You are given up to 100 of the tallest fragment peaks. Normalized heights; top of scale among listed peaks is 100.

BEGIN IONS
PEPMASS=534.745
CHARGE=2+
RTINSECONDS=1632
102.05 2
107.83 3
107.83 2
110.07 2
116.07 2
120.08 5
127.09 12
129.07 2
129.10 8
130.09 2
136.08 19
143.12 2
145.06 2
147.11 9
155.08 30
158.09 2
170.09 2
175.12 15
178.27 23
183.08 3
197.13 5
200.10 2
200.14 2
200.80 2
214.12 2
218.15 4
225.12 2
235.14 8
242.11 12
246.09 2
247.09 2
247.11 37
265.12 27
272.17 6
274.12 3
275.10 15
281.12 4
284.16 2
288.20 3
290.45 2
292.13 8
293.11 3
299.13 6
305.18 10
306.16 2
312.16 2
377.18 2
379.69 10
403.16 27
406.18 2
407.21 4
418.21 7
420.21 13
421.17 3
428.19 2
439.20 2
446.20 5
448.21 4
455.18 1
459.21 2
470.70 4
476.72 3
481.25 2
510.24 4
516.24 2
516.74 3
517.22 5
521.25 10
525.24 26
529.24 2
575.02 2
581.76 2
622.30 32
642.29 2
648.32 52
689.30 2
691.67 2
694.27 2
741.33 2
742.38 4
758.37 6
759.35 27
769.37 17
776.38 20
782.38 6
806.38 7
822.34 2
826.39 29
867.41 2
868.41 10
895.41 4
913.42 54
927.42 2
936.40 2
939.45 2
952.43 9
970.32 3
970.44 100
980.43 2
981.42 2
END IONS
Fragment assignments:
- a1, 102.05
- y1-H2O, 129.10
- y1-NH3, 130.09
- immonium Y, 136.08
- y1, 147.11
- y2-H2O, 200.14
- y2, 218.15
- a2, 265.12
- b2-H2O, 275.10
- b2, 293.11
- y3, 305.18
- y7-H2O++, 379.69
- b3-H2O, 403.16
- y4, 420.21
- b3, 421.17
- b4-H2O, 516.24
- b4-NH3, 517.22
- y6, 648.32
- y7-H2O, 758.37
- y7-NH3, 759.35
- y7, 776.38
- y8, 939.45
Proposed sequence: EYQLN[Deamidated]DSAK
Certainty: 99%
PTMs: deamidation on N5
Chemical formula: C45H69N11O19
Theoretical neutral mass: 1067.4771 Da
Explained intensity: 31%
Bonds covered: 7 of 8
Observed mass: 1067.475 Da

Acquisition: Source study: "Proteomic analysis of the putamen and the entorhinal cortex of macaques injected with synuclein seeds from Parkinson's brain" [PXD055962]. Sample details: organism: Papio (baboon). The digesting enzyme was trypsin. Run on Orbitrap Fusion Lumos, fragmented with HCD.